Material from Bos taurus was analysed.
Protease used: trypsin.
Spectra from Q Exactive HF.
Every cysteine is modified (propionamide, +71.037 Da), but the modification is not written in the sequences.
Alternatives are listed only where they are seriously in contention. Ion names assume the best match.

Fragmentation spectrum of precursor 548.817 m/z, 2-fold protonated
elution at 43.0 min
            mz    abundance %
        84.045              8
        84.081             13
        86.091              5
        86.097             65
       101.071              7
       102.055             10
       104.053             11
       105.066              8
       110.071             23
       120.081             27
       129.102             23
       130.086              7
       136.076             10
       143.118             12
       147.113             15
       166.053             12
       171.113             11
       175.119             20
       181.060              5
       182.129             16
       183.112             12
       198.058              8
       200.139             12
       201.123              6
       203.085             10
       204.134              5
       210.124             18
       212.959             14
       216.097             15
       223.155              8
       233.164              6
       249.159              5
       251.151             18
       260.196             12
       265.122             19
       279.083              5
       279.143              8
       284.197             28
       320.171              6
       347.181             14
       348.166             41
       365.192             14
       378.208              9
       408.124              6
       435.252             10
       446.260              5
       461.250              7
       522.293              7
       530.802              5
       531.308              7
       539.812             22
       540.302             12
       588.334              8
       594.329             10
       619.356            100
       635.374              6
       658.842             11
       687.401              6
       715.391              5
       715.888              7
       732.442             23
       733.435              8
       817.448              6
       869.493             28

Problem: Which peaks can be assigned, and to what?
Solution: [(175.12, "y1 +R"), (619.36, "y5"), (732.44, "y6 +L"), (869.49, "y7 +H"), (435.25, "y7 2+"), (365.19, "b3 +QVH"), (320.17, "y2-H2O"), (210.12, "b2-H2O"), (347.18, "b3-H2O"), (348.17, "b3-NH3"), (461.25, "b4-NH3"), (101.07, "a1"), (200.14, "a2"), (539.81, "p-H2O 2+"), (540.30, "p-NH3 2+"), (223.16, "internal HL-CO"), (251.15, "internal HL"), (84.05, "Q-NH3 immonium"), (86.10, "L/I immonium"), (110.07, "H immonium"), (136.08, "Y immonium")]

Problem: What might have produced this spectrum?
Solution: QVHLPALYR (0.95)
Looks chimeric with: MM[Oxidation]EVAAADIK (2+, m/z 547.76): y1 147.11, y2 260.20, b2 279.08, b3 408.12, y4 446.26, y6 588.33, y7 687.40